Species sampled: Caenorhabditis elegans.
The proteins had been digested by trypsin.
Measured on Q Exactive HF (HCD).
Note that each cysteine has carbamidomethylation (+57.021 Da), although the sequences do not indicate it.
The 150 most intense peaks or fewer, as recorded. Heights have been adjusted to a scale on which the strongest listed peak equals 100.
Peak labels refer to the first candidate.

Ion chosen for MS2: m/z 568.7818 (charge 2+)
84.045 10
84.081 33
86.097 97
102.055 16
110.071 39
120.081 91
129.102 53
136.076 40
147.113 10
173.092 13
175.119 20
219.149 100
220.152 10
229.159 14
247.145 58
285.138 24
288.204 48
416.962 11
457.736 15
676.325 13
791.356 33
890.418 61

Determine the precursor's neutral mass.
With 1.00728 as the proton mass, (m/z − 1.00728) × 2 = 1135.549 Da.

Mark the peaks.
y1 at 175.119, y2 at 288.204, y6 at 676.325, y7 at 791.356, y8 at 890.418, b2 at 247.145, a2 at 219.149, imm. L/I at 86.097, imm. F at 120.081, a2+i at 220.152

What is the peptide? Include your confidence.
1. VFVDTDGDLR (prob. 0.99)